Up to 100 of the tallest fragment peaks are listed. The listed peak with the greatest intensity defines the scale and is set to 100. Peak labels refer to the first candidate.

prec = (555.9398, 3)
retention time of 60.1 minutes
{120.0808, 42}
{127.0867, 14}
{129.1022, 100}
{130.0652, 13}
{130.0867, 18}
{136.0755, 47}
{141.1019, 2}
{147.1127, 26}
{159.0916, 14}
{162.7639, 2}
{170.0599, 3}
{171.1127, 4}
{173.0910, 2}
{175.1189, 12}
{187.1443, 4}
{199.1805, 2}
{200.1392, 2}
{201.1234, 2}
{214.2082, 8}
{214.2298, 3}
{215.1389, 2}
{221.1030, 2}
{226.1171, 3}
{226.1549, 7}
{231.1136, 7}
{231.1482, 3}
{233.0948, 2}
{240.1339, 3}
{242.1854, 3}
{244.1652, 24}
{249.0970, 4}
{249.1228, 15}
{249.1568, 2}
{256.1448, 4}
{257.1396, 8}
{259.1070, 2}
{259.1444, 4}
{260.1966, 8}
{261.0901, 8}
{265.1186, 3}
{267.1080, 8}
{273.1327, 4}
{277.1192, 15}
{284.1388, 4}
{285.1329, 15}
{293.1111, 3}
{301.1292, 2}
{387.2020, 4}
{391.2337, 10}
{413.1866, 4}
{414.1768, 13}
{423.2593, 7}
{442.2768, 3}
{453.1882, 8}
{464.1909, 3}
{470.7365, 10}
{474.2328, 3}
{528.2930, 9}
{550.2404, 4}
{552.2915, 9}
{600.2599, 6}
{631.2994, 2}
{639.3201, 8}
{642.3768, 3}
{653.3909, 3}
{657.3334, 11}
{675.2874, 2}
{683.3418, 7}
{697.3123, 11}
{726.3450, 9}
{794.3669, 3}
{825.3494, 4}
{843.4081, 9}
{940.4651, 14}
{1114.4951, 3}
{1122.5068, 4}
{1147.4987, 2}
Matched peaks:
147.1127	y1
244.1652	y2
391.2337	y3
528.2930	y4
657.3334	y5
843.4081	y6
940.4651	y7
470.7365	y7++
631.2994	y10++
726.3450	b6
129.1022	y1-H2O
130.0867	y1-NH3
226.1549	y2-H2O
259.1444	b2-NH3
387.2020	b3-H2O
414.1768	int EHF
453.1882	int WEH
550.2404	int PWEH
600.2599	int WEHF
697.3123	int PWEHF
120.0808	Imm-F
159.0916	Imm-W
Top hit: KFEFSSPWEHFPK
Assignment confidence: 99%
Not ruled out: none found
Calculated mass: 1664.7987 Da
Explained intensity: 53%
Protein: NADH dehydrogenase [ubiquinone] iron-sulfur protein 3, mitochondrial (DPMN_178284, A0A9D4EEQ9)
Protein's organism: Dreissena polymorpha
Precursor neutral mass: 1664.798 Da
Order not shown by the fragments: K1-E3, F4-S6

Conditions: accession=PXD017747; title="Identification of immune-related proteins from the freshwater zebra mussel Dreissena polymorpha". Sample: Dreissena polymorpha. Peptides were generated by digestion with trypsin. Data were collected on Q Exactive HF.